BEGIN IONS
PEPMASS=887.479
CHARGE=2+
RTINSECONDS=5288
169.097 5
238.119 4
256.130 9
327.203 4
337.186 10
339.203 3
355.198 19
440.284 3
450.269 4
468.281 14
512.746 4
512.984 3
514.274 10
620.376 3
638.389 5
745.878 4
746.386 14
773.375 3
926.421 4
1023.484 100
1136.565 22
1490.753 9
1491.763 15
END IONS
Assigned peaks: 514.274: y5, 926.421: y9, 1023.484: y10, 1136.565: y11, 1490.753: y15, 745.878: y15(2+), 638.389: b7, 620.376: b7-18, 169.097: int. PA, 238.119: int. PAS-18, 256.130: int. PAS, 355.198: int. PASV, 468.281: int. PASVL, 1491.763: y15 M+1
ID: VAIPASVLPGPEEPGGQR, probable, 90%
PTMs: none | Chemical formula: C78H128N22O25 | Bonds covered: 5 of 17 | Precursor neutral mass: 1772.943 Da | Stretches of unproven order: V1-I3, P4-V7, G10-E13, P14-R18

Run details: The study covers Homo sapiens and Mus musculus. Sample conditions: material: fetal cortex; time: third trimester; extract: postsynaptic density fraction. The enzyme used for digestion was trypsin. The fragmentation method was HCD, and the measurements were made on Q Exactive.